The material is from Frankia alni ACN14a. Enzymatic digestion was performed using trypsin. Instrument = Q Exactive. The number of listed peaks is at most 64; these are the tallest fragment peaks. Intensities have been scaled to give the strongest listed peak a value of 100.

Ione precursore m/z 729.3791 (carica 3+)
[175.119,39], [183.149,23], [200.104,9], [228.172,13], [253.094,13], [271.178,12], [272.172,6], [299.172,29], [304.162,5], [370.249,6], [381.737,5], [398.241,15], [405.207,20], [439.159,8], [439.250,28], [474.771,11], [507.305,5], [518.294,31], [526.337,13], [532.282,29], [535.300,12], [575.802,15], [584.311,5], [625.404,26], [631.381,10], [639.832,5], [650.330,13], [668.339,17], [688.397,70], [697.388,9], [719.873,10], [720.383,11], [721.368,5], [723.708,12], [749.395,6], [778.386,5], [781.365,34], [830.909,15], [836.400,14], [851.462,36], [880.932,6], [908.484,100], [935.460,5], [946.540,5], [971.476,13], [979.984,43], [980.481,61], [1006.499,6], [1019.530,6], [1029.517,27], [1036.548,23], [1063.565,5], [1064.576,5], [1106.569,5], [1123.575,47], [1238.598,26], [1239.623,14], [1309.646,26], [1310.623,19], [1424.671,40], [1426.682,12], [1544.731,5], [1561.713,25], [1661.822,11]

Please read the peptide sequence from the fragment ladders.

Given a precursor m/z of 729.3791 and a charge of 3+, the neutral mass equals 2185.115 Da.

Start at 19.018 (water plus a proton) and follow the y series from the C-terminus:
y1 175.119: +156.101 = R
y2 304.162: +129.043 = E
y3 405.207: +101.045 = T
y4 518.294: +113.087 = L/I
y5 631.381: +113.087 = L/I
y6 688.397: +57.016 = G
y7 851.462: +163.065 = Y
y8 908.484: +57.022 = G
y9 1036.548: +128.064 = Q
y10 1123.575: +87.027 = S
y11 1238.598: +115.023 = D
y12 1309.646: +71.048 = A
y13 1424.671: +115.025 = D
y14 1561.713: +137.042 = H
Subtracting the last y ion from MH+: 624.41 = a gap, not read here

Here is the b series, read from the N-terminus and starting from a proton (1.007):
b2 228.172: +227.165 = perhaps K + V (order unknown)
b(n) 526.337: +298.165 = a gap, not read here
b(n) 625.404: +99.067 = V
b(n) 1063.565: +438.161 = a gap, not read here

These singly charged ions give only part of the sequence: {227.165}{298.165}VHDADSQGYGLLTER. L is written for L/I.

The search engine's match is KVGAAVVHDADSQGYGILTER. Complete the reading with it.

KV accounts for the 227.165 gap (calc. 227.163).
GAAV accounts for the 298.165 gap (calc. 298.164).
Whole peptide: calculated 2185.113 Da, measured 2185.115.

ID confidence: 99%
Peak identities: y1 at 175.119, int(GAA) at 200.104, b2 at 228.172, int(HD) at 253.094, int(VGAA) at 299.172, y2 at 304.162, b8(2+) at 381.737, y3 at 405.207, int(HDAD) at 439.159, b9(2+) at 439.250, b10(2+) at 474.771, y4 at 518.294, b6 at 526.337, b11(2+) at 532.282, b12(2+) at 575.802, b7 at 625.404, y5 at 631.381, b13(2+) at 639.832, b14(2+) at 668.339, y6 at 688.397, p-17(3+) at 723.708, b16(2+) at 778.386, y14(2+) at 781.365, y15(2+) at 830.909, y7 at 851.462, y8 at 908.484, y19-17(2+) at 971.476, y19(2+) at 979.984, y19(2+) M+1 at 980.481, b20(2+) at 1006.499, y9-17 at 1019.530, y20(2+) at 1029.517, y9 at 1036.548, b11 at 1063.565, b11 M+1 at 1064.576, y10-17 at 1106.569, y10 at 1123.575, y11 at 1238.598, y12 at 1309.646, y13 at 1424.671, y14 at 1561.713